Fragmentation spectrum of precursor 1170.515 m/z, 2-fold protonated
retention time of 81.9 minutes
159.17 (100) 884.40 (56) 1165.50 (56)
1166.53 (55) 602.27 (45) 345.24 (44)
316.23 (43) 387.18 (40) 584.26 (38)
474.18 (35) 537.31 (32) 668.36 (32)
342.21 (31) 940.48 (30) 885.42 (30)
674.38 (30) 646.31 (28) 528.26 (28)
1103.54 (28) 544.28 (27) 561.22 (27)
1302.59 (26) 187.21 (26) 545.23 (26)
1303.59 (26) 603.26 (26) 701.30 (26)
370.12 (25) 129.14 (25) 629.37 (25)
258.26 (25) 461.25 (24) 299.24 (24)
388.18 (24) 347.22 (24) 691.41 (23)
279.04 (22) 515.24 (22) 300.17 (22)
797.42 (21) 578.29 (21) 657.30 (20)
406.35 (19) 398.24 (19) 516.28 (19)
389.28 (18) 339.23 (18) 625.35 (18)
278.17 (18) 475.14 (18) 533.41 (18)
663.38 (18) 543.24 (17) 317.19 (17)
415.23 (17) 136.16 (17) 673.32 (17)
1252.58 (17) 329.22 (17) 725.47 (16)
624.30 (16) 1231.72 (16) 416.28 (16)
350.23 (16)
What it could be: {"SAWEAGVNSDASPALSEMMQMK": 0.99}
Calculated monoisotopic mass: 2339.0232 Da
Bond coverage: 12 of 21
What each peak is: W immonium (159.17), y7 (884.40), y10 (1165.50), b6 (602.27), b3 (345.24), b6-H2O (584.26), b4 (474.18), y4 (537.31), y5 (668.36), y7 iso1 (885.42), b5 (545.23), b7 (701.30), y1-H2O (129.14), b8-H2O or y6 (797.42), y3 (406.35), y2 (278.17), a7 (673.32), y11 (1252.58)

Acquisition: The sample is from Salmonella phage SPN3US. Conditions of this sample: material: cells; medium: M9CA medium with glucose. Enzyme used for proteolysis: trypsin. Source instrument: Orbitrap Fusion Lumos. The fragment scans are low resolution (about ±0.5 m/z).